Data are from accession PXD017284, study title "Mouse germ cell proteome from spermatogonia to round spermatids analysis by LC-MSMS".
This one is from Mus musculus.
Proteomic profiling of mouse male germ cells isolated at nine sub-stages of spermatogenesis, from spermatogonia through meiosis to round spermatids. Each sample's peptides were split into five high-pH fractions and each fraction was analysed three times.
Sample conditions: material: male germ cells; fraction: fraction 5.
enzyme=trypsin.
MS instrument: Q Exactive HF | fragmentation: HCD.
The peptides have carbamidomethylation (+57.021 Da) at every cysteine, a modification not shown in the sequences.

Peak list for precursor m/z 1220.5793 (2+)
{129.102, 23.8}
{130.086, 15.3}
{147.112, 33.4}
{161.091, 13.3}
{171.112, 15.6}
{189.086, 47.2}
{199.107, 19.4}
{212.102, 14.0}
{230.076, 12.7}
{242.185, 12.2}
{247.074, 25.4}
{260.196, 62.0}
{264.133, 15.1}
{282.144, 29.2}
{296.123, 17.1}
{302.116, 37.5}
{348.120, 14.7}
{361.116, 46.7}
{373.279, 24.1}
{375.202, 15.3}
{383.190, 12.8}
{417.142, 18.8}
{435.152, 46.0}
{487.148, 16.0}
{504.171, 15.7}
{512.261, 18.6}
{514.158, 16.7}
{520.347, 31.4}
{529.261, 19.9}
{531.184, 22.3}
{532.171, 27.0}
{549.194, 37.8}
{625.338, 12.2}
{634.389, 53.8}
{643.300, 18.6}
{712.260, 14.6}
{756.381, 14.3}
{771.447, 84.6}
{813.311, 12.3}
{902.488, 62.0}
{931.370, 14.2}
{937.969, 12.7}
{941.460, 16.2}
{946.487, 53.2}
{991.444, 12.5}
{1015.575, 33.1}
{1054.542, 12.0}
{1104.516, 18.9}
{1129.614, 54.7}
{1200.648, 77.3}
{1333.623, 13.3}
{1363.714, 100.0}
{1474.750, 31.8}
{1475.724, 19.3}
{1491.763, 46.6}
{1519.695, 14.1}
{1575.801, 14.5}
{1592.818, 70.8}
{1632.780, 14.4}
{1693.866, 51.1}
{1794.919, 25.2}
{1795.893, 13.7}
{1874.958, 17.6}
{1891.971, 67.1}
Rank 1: STMDNPTTTQYANLMHNFILK
Confidence: very strong, 99%
PTMs: none
Elemental formula: C106H166N28O34S2
Monoisotopic mass: 2439.1563 Da
Error: -5.0 ppm
Bonds covered: 18 of 20
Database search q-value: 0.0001
Source protein: Dynein light chain roadblock-type 1 (Dynlrb1, P62627)
Location: 32-52
Peak identities: {"y1-H2O+": 129.102, "y1-NH3+": 130.086, "y1+": 147.112, "a2+": 161.091, "internal-PT-CO": 171.112, "b2+": 189.086, "internal-PT": 199.107, "internal-NP": 212.102, "internal-DN": 230.076, "y2-H2O+": 242.185, "internal-MD": 247.074, "y2+": 260.196, "b3-H2O+": 302.116, "internal-TMD": 348.120, "internal-MDN": 361.116, "y3+": 373.279, "internal-NFI": 375.202, "b4-H2O+": 417.142, "b4+": 435.152, "internal-HNFI": 512.261, "y4+": 520.347, "internal-PTTTQ": 529.261, "b5-H2O+": 531.184, "b5-NH3+": 532.171, "b5+": 549.194, "y5+": 634.389, "y6+": 771.447, "y7+": 902.488, "b9-H2O+": 931.370, "y16-NH3++": 937.969, "y16++": 946.487, "y8+": 1015.575, "y9+": 1129.614, "y10+": 1200.648, "y11+": 1363.714, "y12-NH3+": 1474.750, "y12+": 1491.763, "y13-NH3+": 1575.801, "y13+": 1592.818, "y14+": 1693.866, "y15+": 1794.919, "y16+": 1891.971}